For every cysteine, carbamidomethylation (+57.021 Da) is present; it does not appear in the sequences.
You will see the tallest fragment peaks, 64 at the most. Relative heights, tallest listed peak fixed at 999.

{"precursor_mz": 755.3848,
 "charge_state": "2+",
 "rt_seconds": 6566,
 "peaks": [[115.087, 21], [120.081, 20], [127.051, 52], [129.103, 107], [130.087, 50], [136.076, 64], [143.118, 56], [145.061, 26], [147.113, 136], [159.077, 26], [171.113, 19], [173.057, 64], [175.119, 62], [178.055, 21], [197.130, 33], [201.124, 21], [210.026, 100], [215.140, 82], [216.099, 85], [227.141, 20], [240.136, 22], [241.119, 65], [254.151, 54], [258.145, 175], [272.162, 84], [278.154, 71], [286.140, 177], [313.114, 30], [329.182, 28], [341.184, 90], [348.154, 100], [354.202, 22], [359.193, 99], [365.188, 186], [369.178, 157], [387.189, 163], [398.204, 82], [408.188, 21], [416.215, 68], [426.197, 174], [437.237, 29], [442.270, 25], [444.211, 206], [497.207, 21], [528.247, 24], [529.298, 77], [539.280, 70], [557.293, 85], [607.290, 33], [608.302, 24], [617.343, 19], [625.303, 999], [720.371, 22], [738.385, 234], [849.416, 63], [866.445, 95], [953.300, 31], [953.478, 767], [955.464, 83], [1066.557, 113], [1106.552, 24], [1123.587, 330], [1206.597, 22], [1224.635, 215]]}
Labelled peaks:
y1 147.113
y2 278.154
y3 365.188
y4 528.247
y5 625.303
y6 738.385
y7 866.445
y8 953.478
y9 1066.557
y10 1123.587
y11 1224.635
b2 173.057
b3 286.140
b4 387.189
b5 444.211
b6 557.293
y1-H2O 129.103
y1-NH3 130.087
y3-NH3 348.154
y5-H2O 607.290
y6-H2O 720.371
y7-NH3 849.416
y10-NH3 1106.552
b4-H2O 369.178
b5-H2O 426.197
b6-H2O 539.280
a2 145.061
a3 258.145
a4 359.193
a5 416.215
a6 529.298
internal GL-CO 143.118
internal TG 159.077
internal GL 171.113
internal LT-H2O 197.130
internal IS 201.124
internal LT 215.140
internal SQ 216.099
internal GLT-H2O 254.151
internal GLT 272.162
internal ISQ 329.182
internal ISQL 442.270
imm Y 136.076
Hits:
1) N[Deamidated]GLTGISQLPYSMK (99%)
Mods: deamidation on N1 | Precursor mass error: +0.4 ppm | Matched intensity: 87% | Bond coverage: 12 of 13 | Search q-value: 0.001 | Order not fixed by the main ion series: N1-G2

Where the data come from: Digestion: trypsin. The spectra were recorded on Q Exactive.